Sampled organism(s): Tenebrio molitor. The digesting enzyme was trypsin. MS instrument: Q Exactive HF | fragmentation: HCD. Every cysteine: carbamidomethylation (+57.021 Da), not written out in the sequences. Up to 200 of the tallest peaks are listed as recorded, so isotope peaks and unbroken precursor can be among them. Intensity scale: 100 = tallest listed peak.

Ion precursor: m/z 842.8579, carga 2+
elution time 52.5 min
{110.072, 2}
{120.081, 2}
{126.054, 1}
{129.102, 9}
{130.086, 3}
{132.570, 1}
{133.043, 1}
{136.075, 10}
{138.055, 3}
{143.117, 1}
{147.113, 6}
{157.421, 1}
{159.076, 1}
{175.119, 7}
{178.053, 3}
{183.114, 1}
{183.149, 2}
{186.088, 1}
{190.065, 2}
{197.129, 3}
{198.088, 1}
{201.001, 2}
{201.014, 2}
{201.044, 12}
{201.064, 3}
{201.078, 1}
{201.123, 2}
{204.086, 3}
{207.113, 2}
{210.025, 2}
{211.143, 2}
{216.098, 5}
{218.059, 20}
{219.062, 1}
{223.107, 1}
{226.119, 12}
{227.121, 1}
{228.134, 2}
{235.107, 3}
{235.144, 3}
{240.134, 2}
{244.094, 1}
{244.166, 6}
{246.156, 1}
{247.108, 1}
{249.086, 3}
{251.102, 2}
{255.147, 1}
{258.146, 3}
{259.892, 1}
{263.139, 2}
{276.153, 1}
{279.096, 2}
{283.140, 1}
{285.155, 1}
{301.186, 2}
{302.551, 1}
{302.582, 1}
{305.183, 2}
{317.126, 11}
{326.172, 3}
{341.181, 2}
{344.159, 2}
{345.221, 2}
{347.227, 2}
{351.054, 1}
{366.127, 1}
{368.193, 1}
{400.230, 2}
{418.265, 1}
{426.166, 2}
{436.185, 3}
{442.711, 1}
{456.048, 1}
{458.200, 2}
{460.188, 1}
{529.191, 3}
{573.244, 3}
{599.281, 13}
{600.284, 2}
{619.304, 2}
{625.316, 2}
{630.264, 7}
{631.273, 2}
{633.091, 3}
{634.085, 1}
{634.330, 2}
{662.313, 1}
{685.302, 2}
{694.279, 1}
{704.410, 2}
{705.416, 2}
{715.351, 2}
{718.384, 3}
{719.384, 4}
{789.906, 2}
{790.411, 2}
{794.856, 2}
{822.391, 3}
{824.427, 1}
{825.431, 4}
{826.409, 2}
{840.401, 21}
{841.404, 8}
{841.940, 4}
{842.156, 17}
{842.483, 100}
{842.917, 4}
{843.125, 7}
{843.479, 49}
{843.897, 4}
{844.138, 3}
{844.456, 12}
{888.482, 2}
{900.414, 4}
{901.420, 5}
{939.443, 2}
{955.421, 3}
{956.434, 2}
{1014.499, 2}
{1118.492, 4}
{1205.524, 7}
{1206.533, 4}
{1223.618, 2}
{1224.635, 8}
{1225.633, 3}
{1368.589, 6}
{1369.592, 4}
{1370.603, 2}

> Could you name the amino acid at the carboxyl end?
It is lysine (K).

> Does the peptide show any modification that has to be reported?
No, there is none to report.

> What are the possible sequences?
{"GCVYSYDPIGHCEK": "firm, 99%"}

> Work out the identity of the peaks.
147.113 (y1+) | 276.153 (y2+) | 436.185 (y3+) | 573.244 (y4+) | 630.264 (y5+) | 840.401 (y7+) | 955.421 (y8+) | 1118.492 (y9+) | 1205.524 (y10+) | 1368.589 (y11+) | 218.059 (b2+) | 317.126 (b3+) | 129.102 (y1-H2O+) | 130.086 (y1-NH3+) | 258.146 (y2-H2O+) | 822.391 (y7-H2O+) | 190.065 (a2+) | 326.172 (internal DPI) | 366.127 (internal SYD) | 529.191 (internal YSYD) | 110.072 (imm H) | 133.043 (imm C(cam)) | 136.075 (imm Y) | 219.062 (b2+ 13C) | 631.273 (y5+ 13C) | 841.404 (y7+ 13C) | 1206.533 (y10+ 13C) | 1369.592 (y11+ 13C) | 1370.603 (y11+ 13C2)

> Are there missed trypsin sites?
Zero.

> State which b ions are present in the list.
b2 and b3.